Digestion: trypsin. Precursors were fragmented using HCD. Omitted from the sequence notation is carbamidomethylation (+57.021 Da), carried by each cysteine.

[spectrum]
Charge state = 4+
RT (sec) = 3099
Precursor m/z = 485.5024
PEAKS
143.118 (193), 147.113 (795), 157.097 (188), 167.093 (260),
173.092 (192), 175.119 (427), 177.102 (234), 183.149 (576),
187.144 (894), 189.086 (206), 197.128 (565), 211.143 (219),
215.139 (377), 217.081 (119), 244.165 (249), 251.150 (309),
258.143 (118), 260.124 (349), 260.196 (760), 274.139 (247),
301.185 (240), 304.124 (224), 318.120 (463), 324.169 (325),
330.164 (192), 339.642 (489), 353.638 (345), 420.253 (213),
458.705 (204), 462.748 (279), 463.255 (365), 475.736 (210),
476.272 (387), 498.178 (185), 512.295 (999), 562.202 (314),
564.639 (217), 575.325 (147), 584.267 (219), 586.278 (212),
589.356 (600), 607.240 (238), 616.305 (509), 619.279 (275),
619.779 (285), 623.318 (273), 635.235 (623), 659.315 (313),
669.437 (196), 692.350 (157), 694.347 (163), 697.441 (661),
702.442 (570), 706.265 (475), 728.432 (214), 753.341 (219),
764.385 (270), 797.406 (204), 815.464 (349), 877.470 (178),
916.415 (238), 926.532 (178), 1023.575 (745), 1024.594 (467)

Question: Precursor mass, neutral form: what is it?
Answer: Subtract 1.00728 from the m/z and multiply the result by 4: 1937.980 Da.

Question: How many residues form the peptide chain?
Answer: The peptide has 17 residues.

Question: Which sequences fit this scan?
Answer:
  ACEHHAPLPSHLISEIK (very strong, 99%)

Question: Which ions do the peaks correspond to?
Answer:
* 147.113 = y1
* 260.196 = y2
* 318.120 = b5^2
* 330.164 = internal-ISE
* 353.638 = b6^2
* 420.253 = y7^2
* 458.705 = b8^2
* 476.272 = y4
* 498.178 = b4
* 512.295 = y9^2
* 589.356 = y5
* 607.240 = a5
* 619.279 = b11^2
* 619.779 = b11^2 13C
* 623.318 = y16^3
* 635.235 = b5
* 702.442 = y6
* 706.265 = b6
* 916.415 = b8
* 926.532 = y8
* 1023.575 = y9

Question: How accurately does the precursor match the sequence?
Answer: Theoretical m/z = 485.5018, thus error = +1.2 ppm.